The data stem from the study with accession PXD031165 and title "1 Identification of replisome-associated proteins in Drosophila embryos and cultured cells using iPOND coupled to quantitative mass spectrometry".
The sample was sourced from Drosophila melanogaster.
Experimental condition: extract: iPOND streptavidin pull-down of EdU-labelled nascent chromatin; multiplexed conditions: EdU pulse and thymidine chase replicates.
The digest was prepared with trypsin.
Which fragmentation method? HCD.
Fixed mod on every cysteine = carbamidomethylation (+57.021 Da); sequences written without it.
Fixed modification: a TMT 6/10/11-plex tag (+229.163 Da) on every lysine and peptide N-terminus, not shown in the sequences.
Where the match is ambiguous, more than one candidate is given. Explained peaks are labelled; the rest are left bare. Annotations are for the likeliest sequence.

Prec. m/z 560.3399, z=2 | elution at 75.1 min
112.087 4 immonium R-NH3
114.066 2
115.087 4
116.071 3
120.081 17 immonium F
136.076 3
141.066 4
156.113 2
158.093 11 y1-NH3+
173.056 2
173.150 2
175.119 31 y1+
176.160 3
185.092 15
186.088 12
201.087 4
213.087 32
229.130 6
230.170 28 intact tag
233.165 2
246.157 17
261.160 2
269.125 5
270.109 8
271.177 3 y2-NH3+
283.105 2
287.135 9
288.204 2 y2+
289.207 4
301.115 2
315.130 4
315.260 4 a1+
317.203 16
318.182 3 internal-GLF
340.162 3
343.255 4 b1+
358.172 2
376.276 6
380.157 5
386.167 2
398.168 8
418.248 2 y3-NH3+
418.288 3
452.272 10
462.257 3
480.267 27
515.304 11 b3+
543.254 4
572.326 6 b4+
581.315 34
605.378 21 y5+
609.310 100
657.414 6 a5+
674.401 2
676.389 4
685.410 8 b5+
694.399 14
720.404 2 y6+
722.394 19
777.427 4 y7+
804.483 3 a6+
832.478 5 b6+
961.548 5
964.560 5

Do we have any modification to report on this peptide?
The answer is no.

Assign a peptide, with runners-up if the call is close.
LGDGLFLR
Reliability: secure, 99%